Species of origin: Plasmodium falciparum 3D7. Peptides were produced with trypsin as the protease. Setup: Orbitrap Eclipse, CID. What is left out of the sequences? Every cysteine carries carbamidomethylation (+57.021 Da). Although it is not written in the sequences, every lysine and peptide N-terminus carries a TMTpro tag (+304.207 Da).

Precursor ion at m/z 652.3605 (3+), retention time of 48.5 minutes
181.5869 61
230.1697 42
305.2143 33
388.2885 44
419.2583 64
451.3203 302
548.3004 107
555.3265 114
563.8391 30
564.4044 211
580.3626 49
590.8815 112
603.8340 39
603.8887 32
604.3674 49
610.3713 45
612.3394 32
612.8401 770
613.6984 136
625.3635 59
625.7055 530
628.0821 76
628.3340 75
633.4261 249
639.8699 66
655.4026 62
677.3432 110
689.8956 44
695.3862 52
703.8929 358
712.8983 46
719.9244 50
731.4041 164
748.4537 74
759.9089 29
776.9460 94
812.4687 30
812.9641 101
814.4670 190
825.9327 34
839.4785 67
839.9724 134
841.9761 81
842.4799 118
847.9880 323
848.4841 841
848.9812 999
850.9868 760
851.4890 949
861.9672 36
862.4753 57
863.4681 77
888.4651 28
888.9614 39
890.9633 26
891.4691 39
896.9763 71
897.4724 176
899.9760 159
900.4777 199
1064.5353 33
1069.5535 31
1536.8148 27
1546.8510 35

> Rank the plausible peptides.
1. NEEKDS[+79.9663]IK, probability 0.99

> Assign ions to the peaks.
mz,ion
305.2143,whole tag
419.2583,b(1)
451.3203,y(1)
548.3004,b(2)
555.3265,b(4) 2+
564.4044,y(2)
590.8815,y(5)-H3PO4 2+
603.8340,b(5)-H2O 2+
612.8401,b(5) 2+
633.4261,y(3)-H3PO4
639.8699,y(5) 2+
655.4026,y(6)-H3PO4 2+
677.3432,b(3)
695.3862,y(6)-H2O 2+
703.8929,b(7)-H3PO4 2+
719.9244,y(7)-H3PO4 2+
731.4041,y(3)
748.4537,y(4)-H3PO4
759.9089,y(7)-H2O 2+
1536.8148,y(7)

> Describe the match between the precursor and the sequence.
Expected m/z 652.3604; deviation +0.1 ppm.

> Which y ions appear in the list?
y1, y2, y3, y5 and y7.

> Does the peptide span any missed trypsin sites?
missed=1; after K4.

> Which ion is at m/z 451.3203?
m/z 451.3203: y(1), the last residue (K), charge 1+.